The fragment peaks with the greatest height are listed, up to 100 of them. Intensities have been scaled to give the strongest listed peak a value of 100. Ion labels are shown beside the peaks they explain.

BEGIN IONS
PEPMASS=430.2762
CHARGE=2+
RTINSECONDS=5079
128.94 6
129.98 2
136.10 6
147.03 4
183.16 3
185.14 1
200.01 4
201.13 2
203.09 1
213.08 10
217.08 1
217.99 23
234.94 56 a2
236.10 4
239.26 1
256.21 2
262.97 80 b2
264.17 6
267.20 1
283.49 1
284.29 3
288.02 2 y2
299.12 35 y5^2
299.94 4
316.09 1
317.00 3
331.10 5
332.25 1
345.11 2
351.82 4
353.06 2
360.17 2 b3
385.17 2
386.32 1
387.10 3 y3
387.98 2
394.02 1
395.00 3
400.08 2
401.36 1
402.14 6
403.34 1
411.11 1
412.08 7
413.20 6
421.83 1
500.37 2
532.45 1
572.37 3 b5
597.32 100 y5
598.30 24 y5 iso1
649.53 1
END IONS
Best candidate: YVPLVLR, probability 90%
PTMs: none | Monoisotopic mass: 858.5327 Da | Intensity explained: 68% | Bonds covered: 4 of 6 | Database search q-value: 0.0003 | Neutral mass: 858.538 Da | Order taken from the database: Y1-V2, L6-R7

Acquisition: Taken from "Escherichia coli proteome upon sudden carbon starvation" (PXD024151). The sample was prepared from Escherichia coli. Sample details: material: cells. Enzyme: trypsin. Recorded with CID fragmentation (instrument: LTQ Orbitrap Elite). Low-resolution MS/MS; allow 0.5 m/z on fragment masses.